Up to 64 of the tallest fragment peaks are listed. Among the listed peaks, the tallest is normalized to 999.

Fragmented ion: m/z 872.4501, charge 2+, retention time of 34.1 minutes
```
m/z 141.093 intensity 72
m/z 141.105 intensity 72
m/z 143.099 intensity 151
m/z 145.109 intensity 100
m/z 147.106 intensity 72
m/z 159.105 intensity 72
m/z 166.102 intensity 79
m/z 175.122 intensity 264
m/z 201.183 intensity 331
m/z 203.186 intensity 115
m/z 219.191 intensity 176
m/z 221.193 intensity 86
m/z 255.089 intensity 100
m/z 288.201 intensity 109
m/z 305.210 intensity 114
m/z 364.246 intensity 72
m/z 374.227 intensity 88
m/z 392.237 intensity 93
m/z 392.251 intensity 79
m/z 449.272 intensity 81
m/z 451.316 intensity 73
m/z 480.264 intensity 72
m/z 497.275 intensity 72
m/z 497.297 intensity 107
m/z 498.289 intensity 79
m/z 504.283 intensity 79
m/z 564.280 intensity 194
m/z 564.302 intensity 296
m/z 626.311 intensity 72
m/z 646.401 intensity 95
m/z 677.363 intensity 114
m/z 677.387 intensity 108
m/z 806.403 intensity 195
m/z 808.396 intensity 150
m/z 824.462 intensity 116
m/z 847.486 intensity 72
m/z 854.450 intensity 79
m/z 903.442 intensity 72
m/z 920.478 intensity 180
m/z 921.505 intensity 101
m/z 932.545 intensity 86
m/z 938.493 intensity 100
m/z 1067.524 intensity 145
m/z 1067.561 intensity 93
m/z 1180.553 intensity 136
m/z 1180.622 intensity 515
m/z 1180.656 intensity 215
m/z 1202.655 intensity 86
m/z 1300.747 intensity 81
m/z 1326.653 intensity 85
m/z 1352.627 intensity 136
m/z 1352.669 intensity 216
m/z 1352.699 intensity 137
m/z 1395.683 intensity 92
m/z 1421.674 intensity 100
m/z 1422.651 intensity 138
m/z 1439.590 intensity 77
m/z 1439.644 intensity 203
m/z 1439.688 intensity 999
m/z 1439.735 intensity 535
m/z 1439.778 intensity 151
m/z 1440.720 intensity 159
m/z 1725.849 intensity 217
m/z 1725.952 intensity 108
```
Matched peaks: y1 +R 175.12, y2 +I 288.20, y6 646.40, y7 +C[Carbamidomethyl] 806.40, y8 +N 920.48, y9 +F 1067.52, y10 +L 1180.62, y12 +GD 1352.67, b1 +[iTRAQ8plex]-S 392.25, b2 +G 449.27, b3 +D 564.30, b4 +L 677.39, b5 +F 824.46, b6 +N 938.49, y8-NH3 903.44, b11-NH3 1439.69, a1 364.25
Proposed sequence: [iTRAQ8plex]-SGDLFNC[Carbamidomethyl]GSLTIR (99%)
Monoisotopic mass: 1742.8928 Da
Precursor mass error: -4.1 ppm
Intensity explained: 38%
Bond coverage: 9 of 12
From protein: 3-methyl-2-oxobutanoate dehydrogenase (2-methylpropanoyl-transferring) (BCKDHB, A0ABI7XGS7)
Taxon: Felis catus
Observed mass: 1742.886 Da
Order not fixed by the main ion series: G8-T11

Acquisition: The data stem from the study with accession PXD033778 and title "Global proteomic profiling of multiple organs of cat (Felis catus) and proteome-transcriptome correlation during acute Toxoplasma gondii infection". The sample under study is from Felis catus. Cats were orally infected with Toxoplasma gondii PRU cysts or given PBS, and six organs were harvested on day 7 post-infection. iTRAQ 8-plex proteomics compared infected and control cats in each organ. Sample details: time: 7 days post-infection. The proteins underwent trypsin digestion. The data come from TripleTOF 5600.